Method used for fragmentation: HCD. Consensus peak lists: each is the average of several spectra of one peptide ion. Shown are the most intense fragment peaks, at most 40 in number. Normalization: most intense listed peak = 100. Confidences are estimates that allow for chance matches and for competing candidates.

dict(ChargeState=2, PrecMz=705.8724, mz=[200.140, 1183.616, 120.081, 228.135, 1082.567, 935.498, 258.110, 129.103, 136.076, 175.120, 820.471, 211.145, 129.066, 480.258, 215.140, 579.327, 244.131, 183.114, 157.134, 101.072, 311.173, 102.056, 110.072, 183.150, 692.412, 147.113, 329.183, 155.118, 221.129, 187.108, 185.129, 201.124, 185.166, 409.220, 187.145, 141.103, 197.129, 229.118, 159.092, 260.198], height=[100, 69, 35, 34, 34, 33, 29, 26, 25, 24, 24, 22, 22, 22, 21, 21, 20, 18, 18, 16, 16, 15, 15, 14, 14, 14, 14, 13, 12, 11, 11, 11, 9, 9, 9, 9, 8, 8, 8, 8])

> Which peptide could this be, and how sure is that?
NITFDQLVAAYR
Match confidence: almost certain
Close rivals: none in contention

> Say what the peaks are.
imm Q = 101.072, imm F = 120.081, imm Y = 136.076, y1 = 175.120, internal IT-28 = 187.145, internal IT-18 = 197.129, a2 = 200.140, internal IT = 215.140, b2 = 228.135, b3-18 = 311.173, b3 = 329.183, y3 = 409.220, y4 = 480.258, y5 = 579.327, y6 = 692.412, y7 = 820.471, y8 = 935.498, y9 = 1082.567, y10 = 1183.616

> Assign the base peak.
The ion at m/z 200.140 is a2, corresponding to the first 2 residues (NI), charge 1+, minus CO.

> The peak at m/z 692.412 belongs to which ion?
m/z 692.412 is labelled y6, which refers to the last 6 residues (LVAAYR), charge 1+.

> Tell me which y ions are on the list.
y1, y3, y4, y5, y6, y7, y8, y9 and y10.